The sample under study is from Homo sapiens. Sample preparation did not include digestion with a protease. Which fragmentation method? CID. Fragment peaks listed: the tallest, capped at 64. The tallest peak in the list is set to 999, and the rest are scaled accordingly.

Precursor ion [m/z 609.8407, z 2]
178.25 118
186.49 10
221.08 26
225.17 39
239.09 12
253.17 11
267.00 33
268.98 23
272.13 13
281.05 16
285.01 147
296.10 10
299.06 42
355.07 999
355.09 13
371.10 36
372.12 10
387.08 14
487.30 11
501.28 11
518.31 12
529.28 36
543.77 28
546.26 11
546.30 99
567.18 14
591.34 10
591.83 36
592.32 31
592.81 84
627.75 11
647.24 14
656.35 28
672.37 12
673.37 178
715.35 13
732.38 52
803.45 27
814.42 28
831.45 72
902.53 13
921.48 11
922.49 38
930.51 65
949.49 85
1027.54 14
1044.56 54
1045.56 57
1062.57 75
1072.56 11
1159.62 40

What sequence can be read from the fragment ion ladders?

A neutral mass of 1217.667 Da follows from the precursor at m/z 609.8407 with charge 2+.

y ladder, read from the C-terminal end, beginning with water plus a proton (19.018):
y 487.30: +468.28 = a gap that this step does not resolve
y 673.37: +186.07 = W
y 949.49: +276.12 = a gap, perhaps E + F
y 1062.57: +113.08 = L/I
Intact peptide (MH+) less the final y ion: 156.10 = R

b ladder from the N-terminus, baseline proton = 1.007:
b 546.30: +545.29 = a gap that this step does not resolve
b 732.38: +186.08 = W
b 831.45: +99.07 = V
b 930.51: +99.06 = V
b 1044.56: +114.05 = N
From the final b ion to the whole peptide (MH+ minus water): 156.10 = R

Result: RL[gap 276.12]WVVNR, incomplete where a mass is shown. I and L are not distinguished.

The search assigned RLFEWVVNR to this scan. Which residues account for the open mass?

The gap of 276.12 is FE, calculated 276.111.
The peptide's calculated mass is 1217.667 Da.

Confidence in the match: confident, 99%
Fragment ions: 487.30 -> y_4 | 673.37 -> y_5 | 949.49 -> y_7 | 1062.57 -> y_8 | 546.30 -> b_4 | 732.38 -> b_5 | 831.45 -> b_6 | 930.51 -> b_7 | 1044.56 -> b_8 | 272.13 -> y_2-17 | 656.35 -> y_5-17 | 253.17 -> b_2-17 | 529.28 -> b_4-17 | 715.35 -> b_5-17 | 814.42 -> b_6-17 | 1027.54 -> b_8-17 | 518.31 -> a_4 | 803.45 -> a_6 | 902.53 -> a_7